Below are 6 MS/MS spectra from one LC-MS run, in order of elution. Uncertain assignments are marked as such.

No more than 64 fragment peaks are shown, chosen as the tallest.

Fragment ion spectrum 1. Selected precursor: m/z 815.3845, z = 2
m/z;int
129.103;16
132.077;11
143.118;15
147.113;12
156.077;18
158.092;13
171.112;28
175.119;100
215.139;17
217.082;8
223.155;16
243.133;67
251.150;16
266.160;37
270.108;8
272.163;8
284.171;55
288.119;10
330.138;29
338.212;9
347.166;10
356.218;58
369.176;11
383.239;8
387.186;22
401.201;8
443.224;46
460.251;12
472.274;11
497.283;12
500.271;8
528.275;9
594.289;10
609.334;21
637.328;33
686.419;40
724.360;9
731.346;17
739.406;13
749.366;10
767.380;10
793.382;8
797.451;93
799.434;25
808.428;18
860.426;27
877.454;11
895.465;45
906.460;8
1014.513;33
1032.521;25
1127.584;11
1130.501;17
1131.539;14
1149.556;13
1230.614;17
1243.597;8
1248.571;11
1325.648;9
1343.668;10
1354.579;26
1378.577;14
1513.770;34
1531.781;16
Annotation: y1 +K (147.113); y2 +H (284.171); y3 +V (383.239); y4 +N (497.283); y6 +LE (739.406); y9 +HSS[Phospho] (1130.501); b2 +VA (171.112); b3 +T (272.163); b4 +D (387.186); b5 +L (500.271); b6 +H (637.328); b7 +S (724.360); y1-H2O (129.103); y2-H2O (266.160); y7-H3PO4 (808.428); y8-H3PO4 (895.465); y9-H3PO4 (1032.521); b4-H2O (369.176); b8-H3PO4 (793.382); b9-H3PO4 (906.460); b11-H3PO4 (1149.556); a2 (143.118); a5 (472.274); a6 (609.334); int. ATD-H2O (270.108); int. ATD (288.119); int. ATDL (401.201)
Peptide call: VATDLHSS[Phospho]LENVHK, probability 99%
Monoisotopic mass: 1628.7560 Da
Error: -0.9 ppm
Share of listed intensity explained: 35%
Bonds covered: 11 of 13

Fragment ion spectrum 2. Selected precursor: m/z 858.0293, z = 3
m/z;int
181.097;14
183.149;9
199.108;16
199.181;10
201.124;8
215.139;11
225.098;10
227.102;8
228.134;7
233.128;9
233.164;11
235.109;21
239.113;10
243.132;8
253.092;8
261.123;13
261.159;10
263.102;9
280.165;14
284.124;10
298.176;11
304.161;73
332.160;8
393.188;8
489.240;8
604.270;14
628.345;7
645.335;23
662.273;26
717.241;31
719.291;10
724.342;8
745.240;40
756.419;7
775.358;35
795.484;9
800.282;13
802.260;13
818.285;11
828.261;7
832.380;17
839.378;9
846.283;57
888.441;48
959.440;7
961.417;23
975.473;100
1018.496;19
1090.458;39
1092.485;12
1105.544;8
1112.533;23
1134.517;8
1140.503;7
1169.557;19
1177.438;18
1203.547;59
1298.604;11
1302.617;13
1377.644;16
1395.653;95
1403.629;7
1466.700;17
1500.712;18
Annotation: y2 +ER (304.161); y5 +NED (662.273); y6 +I (775.358); y7 +L (888.441); y8 +S (975.473); y9 +H (1112.533); y10 +G (1169.557); y11 +E (1298.604); y12 +P (1395.653); y13 +A (1466.700); b5 (745.240); b6 +T (846.283); b9 +PYA (1177.438); y12-H2O (1377.644); a5 (717.241); int. TP-H2O (181.097); int. TP (199.108); int. SL (201.124); int. HS (225.098); int. PE (227.102); int. IN (228.134); int. PY-CO (233.128); int. YA (235.109); int. HT (239.113); int. DH (253.092); int. PY (261.123); int. PEG (284.124); int. PYA (332.160)
Peptide call: C[Pyro-carbamidomethyl]YWDHTPYAPEGHSLINEDER, probability 70%

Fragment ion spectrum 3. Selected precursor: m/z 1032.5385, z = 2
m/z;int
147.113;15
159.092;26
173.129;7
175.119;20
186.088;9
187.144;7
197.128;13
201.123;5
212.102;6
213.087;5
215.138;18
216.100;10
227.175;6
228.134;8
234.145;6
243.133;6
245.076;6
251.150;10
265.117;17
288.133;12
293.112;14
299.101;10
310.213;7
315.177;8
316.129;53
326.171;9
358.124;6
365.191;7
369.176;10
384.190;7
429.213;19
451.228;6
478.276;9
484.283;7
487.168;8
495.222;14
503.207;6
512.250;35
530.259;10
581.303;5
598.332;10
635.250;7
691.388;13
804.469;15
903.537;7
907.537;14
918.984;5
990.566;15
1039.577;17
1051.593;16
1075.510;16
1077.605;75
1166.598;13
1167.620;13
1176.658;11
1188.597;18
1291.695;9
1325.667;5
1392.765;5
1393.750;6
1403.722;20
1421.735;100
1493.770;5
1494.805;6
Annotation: y1 +K (147.113); y2 +S (234.145); y4 +HL (484.283); y5 +N (598.332); y8 +PVI (907.537); y10 +GS (1051.593); y14 (1421.735); b2 +WE (316.129); b3 +L (429.213); b4 +T (530.259); y5-NH3 (581.303); y14-H2O (1403.722); b4-H2O (512.250); a2 (288.133); int. LS-CO (173.129); int. LT-CO (187.144); int. PV (197.128); int. LS (201.123); int. LT (215.138); int. IN (228.134); int. EL (243.133); int. HL (251.150); int. PVI (310.213); int. INH (365.191); int. INHL (478.276); Imm-W (159.092)
Peptide call: WELTIPSAN[Deamidated]GSPVINHLSK, probability 90%
Monoisotopic mass: 2063.0688 Da
Error: -3.1 ppm
Share of listed intensity explained: 50%
Bonds covered: 10 of 18

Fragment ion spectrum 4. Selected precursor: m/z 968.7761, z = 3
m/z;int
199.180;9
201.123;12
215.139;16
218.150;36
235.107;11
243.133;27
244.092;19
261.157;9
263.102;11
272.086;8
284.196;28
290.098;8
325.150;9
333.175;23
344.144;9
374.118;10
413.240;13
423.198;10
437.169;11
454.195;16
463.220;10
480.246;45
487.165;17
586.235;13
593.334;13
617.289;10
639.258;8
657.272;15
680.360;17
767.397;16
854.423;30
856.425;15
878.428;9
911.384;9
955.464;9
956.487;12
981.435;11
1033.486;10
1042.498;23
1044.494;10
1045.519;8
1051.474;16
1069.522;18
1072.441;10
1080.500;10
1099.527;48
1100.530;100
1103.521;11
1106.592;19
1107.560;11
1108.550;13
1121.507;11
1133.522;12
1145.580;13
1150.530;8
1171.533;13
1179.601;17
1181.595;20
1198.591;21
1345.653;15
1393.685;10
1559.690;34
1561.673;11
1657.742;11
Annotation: no assignments
Peptide call: no peptide assigned

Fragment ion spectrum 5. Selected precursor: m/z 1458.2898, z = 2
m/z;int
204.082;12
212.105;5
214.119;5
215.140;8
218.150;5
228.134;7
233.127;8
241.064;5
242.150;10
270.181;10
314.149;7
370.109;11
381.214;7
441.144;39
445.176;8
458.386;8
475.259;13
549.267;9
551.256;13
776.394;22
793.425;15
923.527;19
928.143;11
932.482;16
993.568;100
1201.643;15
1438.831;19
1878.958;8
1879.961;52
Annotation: y2 +AK (218.150); y9 (993.568); y18 (1878.958); b3 +IGV (270.181); b9 (923.527); b8-NH3 (793.425); int. QAN (314.149); y18+i (1879.961)
Peptide call: IGVLQANNLIGPISSDTLDPYSTITLAK via the M+1 peak, probability 60%

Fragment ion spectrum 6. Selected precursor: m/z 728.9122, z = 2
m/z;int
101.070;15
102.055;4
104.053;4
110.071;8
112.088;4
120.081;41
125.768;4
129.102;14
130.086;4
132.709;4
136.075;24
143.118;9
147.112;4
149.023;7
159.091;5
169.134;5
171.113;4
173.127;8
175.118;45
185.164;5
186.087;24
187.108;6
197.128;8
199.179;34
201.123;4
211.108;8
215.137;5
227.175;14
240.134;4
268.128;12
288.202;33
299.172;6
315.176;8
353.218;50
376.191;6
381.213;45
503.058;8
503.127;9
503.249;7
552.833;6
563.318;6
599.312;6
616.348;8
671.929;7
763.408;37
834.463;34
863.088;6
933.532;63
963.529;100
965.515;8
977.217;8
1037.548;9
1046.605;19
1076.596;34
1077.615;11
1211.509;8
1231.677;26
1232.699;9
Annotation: y1 +R (175.118); y2 +I (288.202); y6 (763.408); y8 +SL (963.529); y9 +I (1076.596); b2 +LN[Ammonia-loss] (211.108); b3 +G (268.128); b4 +I (381.213); y5-NH3 (599.312); b6-H2O (563.318); a3 (240.134); a4 (353.218); int. GI-CO (143.118); int. GI (171.113); int. IS-CO (173.127); int. II-CO (199.179); int. IS (201.123); int. II (227.175); Imm-Q (101.070); Imm-E (102.055); Imm-R-NH3 (112.088); Imm-F (120.081)
Peptide call: LN[Ammonia-loss]GIISLFQAEIR, probability 70%

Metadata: Taxonomy: Schistosoma mansoni. Protease: trypsin.